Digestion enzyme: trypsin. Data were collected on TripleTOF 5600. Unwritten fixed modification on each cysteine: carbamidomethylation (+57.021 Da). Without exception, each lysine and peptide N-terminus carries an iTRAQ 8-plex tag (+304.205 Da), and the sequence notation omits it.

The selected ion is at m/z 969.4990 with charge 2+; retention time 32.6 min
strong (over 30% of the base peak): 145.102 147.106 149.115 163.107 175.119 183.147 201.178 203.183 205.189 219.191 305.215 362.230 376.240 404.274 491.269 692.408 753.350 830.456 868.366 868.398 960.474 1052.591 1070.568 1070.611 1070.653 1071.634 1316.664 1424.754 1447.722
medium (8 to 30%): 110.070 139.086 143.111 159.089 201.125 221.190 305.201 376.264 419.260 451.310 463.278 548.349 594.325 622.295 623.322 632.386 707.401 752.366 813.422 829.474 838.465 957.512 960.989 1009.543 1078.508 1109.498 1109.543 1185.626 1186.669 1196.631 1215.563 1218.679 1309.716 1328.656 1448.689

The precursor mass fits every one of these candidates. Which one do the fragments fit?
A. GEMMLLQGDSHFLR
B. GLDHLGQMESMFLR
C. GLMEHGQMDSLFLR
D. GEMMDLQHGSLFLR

Which one? D, GEMMDLQHGSLFLR. Matches (b and y ions) = 8 for A, 3 for B, 4 for C and 15 for D.

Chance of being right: 99%
Peak annotations: {"1070.611": "y9", "175.119": "y1", "868.398": "b5", "491.269": "b2", "362.230": "b1", "692.408": "y6", "960.474": "parent-H2O^2+", "753.350": "b4", "1447.722": "y12", "1316.664": "y11", "1052.591": "y9-H2O", "1109.543": "b7", "960.989": "parent-NH3^2+", "110.070": "imm(H)", "829.474": "y7", "1185.626": "y10", "548.349": "y4", "752.366": "b11^2+", "957.512": "y8", "594.325": "a3", "463.278": "a2"}